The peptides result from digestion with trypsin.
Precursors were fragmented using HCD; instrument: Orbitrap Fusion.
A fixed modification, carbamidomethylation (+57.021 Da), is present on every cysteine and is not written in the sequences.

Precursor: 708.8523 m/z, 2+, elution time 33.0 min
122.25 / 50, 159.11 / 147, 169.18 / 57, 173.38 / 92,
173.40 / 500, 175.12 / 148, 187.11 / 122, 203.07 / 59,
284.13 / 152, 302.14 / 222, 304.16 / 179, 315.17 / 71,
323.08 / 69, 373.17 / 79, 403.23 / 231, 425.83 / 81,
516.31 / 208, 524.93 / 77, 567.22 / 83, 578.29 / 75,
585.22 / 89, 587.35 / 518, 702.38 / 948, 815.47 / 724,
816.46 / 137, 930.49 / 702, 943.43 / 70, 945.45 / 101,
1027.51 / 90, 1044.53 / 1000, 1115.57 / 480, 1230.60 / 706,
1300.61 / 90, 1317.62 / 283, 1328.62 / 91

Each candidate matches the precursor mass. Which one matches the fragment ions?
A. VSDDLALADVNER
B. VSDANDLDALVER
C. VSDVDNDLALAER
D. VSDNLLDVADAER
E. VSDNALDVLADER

Answer: B
Matched b and y ions per candidate: 7 for A, 15 for B, 7 for C, 7 for D and 9 for E.

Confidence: firm
Peak assignments:
175.12	y1
304.16	y2
403.23	y3
516.31	y4
587.35	y5
702.38	y6
815.47	y7
930.49	y8
1044.53	y9
1115.57	y10
1230.60	y11
1317.62	y12
187.11	b2
302.14	b3
373.17	b4
1027.51	y9-NH3
1300.61	y12-NH3
284.13	b3-H2O
585.22	b6-NH3
159.11	a2
203.07	int. SD